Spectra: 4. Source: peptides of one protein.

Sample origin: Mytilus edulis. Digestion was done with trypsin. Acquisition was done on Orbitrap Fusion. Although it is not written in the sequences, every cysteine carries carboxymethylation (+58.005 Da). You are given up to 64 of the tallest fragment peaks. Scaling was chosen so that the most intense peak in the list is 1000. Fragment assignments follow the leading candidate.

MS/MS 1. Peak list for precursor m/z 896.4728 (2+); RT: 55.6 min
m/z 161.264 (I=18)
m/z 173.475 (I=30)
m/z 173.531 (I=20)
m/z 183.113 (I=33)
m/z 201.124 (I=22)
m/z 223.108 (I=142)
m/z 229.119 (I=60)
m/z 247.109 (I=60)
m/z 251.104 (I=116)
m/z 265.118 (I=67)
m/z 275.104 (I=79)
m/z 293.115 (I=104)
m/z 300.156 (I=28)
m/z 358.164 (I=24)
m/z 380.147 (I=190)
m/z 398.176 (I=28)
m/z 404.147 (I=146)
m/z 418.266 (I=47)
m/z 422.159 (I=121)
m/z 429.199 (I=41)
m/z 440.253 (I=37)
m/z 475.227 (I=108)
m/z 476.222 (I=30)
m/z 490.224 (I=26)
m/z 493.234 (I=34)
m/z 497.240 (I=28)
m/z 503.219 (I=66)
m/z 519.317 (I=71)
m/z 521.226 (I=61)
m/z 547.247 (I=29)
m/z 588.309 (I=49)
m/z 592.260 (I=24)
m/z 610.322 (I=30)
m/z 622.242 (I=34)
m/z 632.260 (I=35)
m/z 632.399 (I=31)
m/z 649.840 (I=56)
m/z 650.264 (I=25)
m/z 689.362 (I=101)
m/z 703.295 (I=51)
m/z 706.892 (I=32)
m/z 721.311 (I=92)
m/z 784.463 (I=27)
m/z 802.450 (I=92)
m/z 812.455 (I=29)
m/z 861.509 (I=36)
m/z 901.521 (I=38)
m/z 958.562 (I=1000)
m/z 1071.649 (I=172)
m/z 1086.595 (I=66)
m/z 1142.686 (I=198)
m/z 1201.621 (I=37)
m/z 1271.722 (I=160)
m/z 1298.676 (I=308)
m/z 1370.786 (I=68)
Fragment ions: 201.124 = internal EV-CO | 229.119 = internal EV | 265.118 = a2 | 275.104 = b2-H2O | 293.115 = b2 | 300.156 = internal VEA | 358.164 = internal EVE | 404.147 = b3-H2O | 418.266 = y4 | 422.159 = b3 | 429.199 = internal EVEA | 440.253 = internal IPTQ | 493.234 = a4 | 503.219 = b4-H2O | 519.317 = y5 | 521.226 = b4 | 632.260 = b5-H2O | 632.399 = y6 | 650.264 = b5 | 703.295 = b6-H2O | 721.311 = b6 | 861.509 = y8 | 958.562 = y9 | 1071.649 = y10 | 1142.686 = y11 | 1271.722 = y12 | 1370.786 = y13
Proposed peptide: EYEVEAIPTQITTGLK
Confidence in the match: very high, 99%

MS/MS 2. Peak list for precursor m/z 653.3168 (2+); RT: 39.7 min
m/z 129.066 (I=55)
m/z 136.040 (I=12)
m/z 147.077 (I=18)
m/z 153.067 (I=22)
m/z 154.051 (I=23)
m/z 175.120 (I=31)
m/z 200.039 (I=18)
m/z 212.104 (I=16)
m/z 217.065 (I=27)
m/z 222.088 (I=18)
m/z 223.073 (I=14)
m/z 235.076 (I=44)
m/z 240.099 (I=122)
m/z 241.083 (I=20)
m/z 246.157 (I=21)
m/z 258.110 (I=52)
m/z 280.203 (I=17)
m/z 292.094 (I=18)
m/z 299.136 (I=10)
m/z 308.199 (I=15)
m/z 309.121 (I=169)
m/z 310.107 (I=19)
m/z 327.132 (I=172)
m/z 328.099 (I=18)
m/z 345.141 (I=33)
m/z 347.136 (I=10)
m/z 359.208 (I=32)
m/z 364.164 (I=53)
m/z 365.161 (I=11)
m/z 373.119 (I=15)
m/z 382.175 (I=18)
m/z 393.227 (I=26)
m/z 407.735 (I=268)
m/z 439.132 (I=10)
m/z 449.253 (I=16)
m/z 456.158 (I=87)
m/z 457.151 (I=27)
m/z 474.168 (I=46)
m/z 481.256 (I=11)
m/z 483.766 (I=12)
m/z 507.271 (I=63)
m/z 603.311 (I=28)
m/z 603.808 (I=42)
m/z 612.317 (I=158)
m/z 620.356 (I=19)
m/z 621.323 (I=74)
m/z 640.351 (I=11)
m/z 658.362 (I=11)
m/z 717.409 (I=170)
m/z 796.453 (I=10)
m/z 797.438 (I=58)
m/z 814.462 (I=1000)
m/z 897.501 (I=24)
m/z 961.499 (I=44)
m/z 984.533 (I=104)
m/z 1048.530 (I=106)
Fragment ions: 175.120 = y1 | 217.065 = internal SM[+15.9949]-H2O | 235.076 = internal SM[+15.9949] | 240.099 = b2-H2O | 241.083 = b2-NH3 | 246.157 = y2 | 258.110 = b2 | 308.199 = internal PPI | 327.132 = b3-H2O | 345.141 = b3 | 359.208 = y6(2+) | 393.227 = y3 | 407.735 = y7(2+) | 449.253 = y8-CH4SO(2+) | 474.168 = b4-H2O | 481.256 = y8(2+) | 507.271 = y4 | 620.356 = y5 | 621.323 = precursor-CH4SO(2+) | 640.351 = internal PPINFA | 717.409 = y6 | 797.438 = y7-NH3 | 814.462 = y7 | 897.501 = y8-CH4SO | 961.499 = y8 | 984.533 = y9-CH4SO | 1048.530 = y9
Proposed peptide: EQSM[+15.9949]PPINFAR
Confidence in the match: very high, 99%

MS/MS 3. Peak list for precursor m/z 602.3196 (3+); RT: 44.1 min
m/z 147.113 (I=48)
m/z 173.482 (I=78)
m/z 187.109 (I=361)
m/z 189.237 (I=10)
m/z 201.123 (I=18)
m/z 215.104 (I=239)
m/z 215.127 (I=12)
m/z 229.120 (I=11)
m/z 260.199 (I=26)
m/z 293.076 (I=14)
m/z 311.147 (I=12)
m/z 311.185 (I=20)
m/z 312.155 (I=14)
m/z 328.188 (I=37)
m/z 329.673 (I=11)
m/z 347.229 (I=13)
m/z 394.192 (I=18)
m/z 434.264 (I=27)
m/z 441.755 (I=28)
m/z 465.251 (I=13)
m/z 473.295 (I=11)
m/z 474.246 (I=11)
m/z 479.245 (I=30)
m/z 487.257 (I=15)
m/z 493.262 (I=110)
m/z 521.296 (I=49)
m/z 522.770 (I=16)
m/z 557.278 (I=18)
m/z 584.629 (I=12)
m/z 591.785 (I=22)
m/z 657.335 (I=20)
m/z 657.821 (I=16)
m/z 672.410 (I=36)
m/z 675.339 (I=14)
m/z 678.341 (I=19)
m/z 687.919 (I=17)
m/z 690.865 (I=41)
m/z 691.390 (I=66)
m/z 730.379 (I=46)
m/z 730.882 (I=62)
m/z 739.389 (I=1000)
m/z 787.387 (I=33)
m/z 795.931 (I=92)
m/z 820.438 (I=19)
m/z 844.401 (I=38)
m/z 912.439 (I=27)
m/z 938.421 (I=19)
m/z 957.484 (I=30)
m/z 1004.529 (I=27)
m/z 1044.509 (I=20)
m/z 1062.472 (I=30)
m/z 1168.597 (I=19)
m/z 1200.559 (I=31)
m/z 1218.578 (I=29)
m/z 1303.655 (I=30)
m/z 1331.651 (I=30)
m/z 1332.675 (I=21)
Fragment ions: 147.113 = y1 | 187.109 = a2 | 201.123 = internal LS | 215.104 = b2 | 260.199 = y2 | 311.185 = internal PGR | 328.188 = b3 | 347.229 = y3 | 434.264 = y4 | 474.246 = internal PGRY | 493.262 = b9(2+) | 521.296 = y5 | 690.865 = y13(2+) | 730.379 = y14-H2O(2+) | 730.882 = y14-NH3(2+) | 739.389 = y14(2+) | 795.931 = y15(2+) | 820.438 = y8 | 1004.529 = y10
Proposed peptide: DVIPGRYPSEGLSSSLK
Confidence in the match: very high, 99%

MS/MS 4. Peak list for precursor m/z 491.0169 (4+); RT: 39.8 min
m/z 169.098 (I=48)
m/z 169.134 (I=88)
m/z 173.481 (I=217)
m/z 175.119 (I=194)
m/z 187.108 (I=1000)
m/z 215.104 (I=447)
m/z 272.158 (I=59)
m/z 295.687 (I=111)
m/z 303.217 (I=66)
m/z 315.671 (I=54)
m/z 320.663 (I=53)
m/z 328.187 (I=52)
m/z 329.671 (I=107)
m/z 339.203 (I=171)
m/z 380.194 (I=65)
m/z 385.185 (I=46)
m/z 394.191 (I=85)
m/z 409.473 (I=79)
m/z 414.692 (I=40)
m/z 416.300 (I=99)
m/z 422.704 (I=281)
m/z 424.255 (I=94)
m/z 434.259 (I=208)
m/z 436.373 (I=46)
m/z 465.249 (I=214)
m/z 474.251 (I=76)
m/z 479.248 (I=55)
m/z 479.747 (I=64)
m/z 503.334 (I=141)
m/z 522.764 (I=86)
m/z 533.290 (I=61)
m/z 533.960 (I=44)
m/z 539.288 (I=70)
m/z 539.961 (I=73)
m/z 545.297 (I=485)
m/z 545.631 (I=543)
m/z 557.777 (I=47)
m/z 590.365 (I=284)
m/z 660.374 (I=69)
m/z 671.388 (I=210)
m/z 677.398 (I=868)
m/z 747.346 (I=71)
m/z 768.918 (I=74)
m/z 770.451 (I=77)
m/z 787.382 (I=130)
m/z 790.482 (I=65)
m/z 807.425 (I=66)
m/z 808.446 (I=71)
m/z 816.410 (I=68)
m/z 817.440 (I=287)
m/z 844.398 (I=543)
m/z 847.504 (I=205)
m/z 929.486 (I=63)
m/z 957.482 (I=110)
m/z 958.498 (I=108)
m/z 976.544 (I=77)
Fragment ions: 175.119 = y1 | 187.108 = a2 | 215.104 = b2 | 295.687 = y5(2+) | 303.217 = y2 | 328.187 = b3 | 339.203 = y6(2+) | 416.300 = y3 | 424.255 = y8(2+) | 474.251 = internal PGRY | 503.334 = y4 | 545.297 = y15(3+) | 545.631 = y15(3+) 13C | 557.777 = b10(2+) | 590.365 = y5 | 660.374 = y6-NH3 | 677.398 = y6 | 768.918 = y14(2+) | 790.482 = y7 | 817.440 = y15(2+) | 847.504 = y8 | 976.544 = y9
Proposed peptide: DVIPGRYPSEGLSSSLKR
Confidence in the match: very high, 99%

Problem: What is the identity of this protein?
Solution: Uncharacterized protein (MEDL_7520, A0A8S3QCA1).

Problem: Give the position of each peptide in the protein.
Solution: EQSMPPINFAR (715-725), DVIPGRYPSEGLSSSLK (785-801), DVIPGRYPSEGLSSSLKR (785-802), EYEVEAIPTQITTGLK (843-858).

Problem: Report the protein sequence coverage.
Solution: The covered part amounts to 45 of 1031 residues (4%).